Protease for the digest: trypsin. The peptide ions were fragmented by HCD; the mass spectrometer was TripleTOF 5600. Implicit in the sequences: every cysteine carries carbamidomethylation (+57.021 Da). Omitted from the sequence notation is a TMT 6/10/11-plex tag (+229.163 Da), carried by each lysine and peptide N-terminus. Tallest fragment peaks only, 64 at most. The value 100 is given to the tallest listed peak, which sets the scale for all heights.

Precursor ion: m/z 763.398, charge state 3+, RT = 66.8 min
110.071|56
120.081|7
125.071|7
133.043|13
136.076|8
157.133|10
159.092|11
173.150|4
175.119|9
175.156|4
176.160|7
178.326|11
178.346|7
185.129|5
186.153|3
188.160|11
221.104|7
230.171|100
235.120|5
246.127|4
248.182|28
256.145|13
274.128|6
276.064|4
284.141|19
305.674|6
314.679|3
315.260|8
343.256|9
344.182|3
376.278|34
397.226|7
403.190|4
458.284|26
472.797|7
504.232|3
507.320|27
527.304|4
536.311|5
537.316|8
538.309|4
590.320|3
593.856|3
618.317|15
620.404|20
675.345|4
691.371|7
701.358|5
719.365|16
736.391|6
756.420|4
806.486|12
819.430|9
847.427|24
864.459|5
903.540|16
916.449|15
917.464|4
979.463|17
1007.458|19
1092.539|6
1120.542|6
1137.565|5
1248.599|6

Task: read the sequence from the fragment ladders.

The uncharged mass of the precursor at m/z 763.398 (3+) is 2287.172 Da.

For the y series, read from the C-terminus and start from water plus a proton (19.018):
y1 376.278: +357.260 = K(+229.16)
y2 507.320: +131.042 = M
y3 620.404: +113.084 = L/I
y4 806.486: +186.082 = W
y5 903.540: +97.054 = P
How far from the last y ion to MH+? 1384.64 = a gap that this step does not resolve

The b series is read from the N-terminus and starts from a proton (1.007):
b1 343.256: +342.249 = L/I with the terminal +229.16
b2 458.284: +115.028 = D
b3 618.317: +160.033 = C(+57.02)
b4 719.365: +101.048 = T
b5 847.427: +128.062 = Q
b6 1007.458: +160.031 = C(+57.02)
b7 1120.542: +113.084 = L/I
b8 1248.599: +128.057 = Q

Across the two ladders, b 1248.599 to the complement of y 903.540: 137.05 = H

matched_peptide = LDCTQCLQHPWLMK; calculated_mass = 2287.168 Da. The ladders do not distinguish L from I.

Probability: 0.99
Fragment ions: H immonium at 110.071, C(cam) immonium at 133.043, W immonium at 159.092, tag ion at 230.171, internal HP at 235.120, internal PW-28 at 256.145, internal PW at 284.141, a(1) at 315.260, b(1) at 343.256, y(1) at 376.278, internal PWL at 397.226, b(2) at 458.284, y(2) at 507.320, a(3) at 590.320, b(3) at 618.317, y(3) at 620.404, a(4) at 691.371, b(4)-18 at 701.358, b(4) at 719.365, y(4) at 806.486, a(5) at 819.430, b(5) at 847.427, y(5) at 903.540, a(6) at 979.463, b(6) at 1007.458, a(7) at 1092.539, b(7) at 1120.542, b(8) at 1248.599